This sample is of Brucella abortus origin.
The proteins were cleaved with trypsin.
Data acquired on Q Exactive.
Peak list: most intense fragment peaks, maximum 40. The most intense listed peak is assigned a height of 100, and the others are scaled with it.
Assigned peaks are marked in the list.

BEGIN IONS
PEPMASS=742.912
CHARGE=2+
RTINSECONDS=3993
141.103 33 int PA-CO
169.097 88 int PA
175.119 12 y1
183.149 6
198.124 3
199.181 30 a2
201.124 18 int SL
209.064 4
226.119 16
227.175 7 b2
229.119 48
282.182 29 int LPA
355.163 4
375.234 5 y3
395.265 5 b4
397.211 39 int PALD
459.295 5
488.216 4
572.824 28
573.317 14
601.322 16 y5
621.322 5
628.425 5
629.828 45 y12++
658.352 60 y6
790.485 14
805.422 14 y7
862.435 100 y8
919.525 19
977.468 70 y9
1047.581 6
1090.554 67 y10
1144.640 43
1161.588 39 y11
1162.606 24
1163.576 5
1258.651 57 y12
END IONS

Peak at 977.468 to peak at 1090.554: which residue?
The difference is 113.086, which corresponds to leucine or isoleucine (L/I), residue mass 113.084.

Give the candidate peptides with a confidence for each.
- ILPALDGFGPESLR | very high
Probably co-isolated: VEIPQEAFIQALK (2+, m/z 743.42): 229.12: b2 | 459.30: y4 | 790.49: y7 | 919.53: y8 | 1047.58: y9 | 1144.64: y10